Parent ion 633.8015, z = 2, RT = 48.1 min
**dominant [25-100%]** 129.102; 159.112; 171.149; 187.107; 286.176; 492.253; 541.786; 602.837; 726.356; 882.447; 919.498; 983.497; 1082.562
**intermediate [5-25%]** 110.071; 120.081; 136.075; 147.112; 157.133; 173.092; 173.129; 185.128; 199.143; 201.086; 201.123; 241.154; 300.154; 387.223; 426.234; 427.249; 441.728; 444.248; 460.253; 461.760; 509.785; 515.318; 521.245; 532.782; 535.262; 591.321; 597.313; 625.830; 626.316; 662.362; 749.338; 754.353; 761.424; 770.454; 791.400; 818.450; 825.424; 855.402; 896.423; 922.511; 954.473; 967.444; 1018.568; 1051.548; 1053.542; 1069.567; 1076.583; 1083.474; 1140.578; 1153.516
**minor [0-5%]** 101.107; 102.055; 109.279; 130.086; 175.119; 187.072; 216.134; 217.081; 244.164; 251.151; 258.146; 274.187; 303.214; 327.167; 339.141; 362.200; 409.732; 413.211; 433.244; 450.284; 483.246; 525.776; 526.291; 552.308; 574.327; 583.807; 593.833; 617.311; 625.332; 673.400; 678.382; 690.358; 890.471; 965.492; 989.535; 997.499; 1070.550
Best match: IADAFSNDANTK (probable)
Theoretical neutral mass: 1265.5888 Da
Intensity explained: 8%
Bond coverage: 7 of 11
Peak labels:
mz,ion
129.102,y1-H2O
157.133,a2
147.112,y1
749.338,y7
300.154,b3
185.128,b2
120.081,imm F
1153.516,y11
967.444,y9
130.086,y1-NH3
362.200,y3
101.107,imm K
433.244,y4

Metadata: Digestion of the proteins employed trypsin. MS instrument: Orbitrap Exploris 480 | fragmentation: HCD.